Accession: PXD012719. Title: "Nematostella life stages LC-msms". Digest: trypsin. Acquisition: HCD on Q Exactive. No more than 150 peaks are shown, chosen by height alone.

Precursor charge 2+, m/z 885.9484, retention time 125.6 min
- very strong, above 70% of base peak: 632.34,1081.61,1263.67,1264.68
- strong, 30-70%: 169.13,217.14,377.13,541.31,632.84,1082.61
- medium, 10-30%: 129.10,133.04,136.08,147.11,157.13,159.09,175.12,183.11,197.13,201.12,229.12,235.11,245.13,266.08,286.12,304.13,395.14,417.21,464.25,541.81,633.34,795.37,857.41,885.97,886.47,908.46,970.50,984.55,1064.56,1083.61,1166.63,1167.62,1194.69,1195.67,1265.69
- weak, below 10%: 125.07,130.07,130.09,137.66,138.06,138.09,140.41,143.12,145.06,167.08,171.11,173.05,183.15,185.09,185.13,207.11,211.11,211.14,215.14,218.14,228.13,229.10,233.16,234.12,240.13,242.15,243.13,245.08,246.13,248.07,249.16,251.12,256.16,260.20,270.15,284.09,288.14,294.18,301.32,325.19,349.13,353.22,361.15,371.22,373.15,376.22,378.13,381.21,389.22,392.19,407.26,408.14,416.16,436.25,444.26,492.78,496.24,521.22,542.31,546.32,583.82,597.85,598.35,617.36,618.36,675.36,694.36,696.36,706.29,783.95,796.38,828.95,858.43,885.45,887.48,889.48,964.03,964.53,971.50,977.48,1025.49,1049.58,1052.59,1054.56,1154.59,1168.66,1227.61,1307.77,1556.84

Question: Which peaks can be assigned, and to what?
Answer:
133.04  immonium C(cam)
136.08  immonium Y
175.12  y1
207.11  a2
235.11  b2
294.18  int. PPV
377.13  b3-18
378.13  b3-18 isotope
395.14  b3
407.26  int. LPPV
583.82  y10^2+
632.34  y11^2+
632.84  y11^2+ isotope
633.34  y11^2+ 2nd isotope
694.36  y6
857.41  y7
970.50  y8
971.50  y8 isotope
1166.63  y10
1263.67  y11
1264.68  y11 isotope
1265.69  y11 2nd isotope

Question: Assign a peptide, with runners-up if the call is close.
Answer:
1. FSC[Carbamidomethyl]LPPVLYSMTSLR - 0.99

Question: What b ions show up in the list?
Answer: b2 and b3.

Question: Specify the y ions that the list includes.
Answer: y1, y6, y7, y8, y10 and y11.

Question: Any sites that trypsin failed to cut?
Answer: None were missed.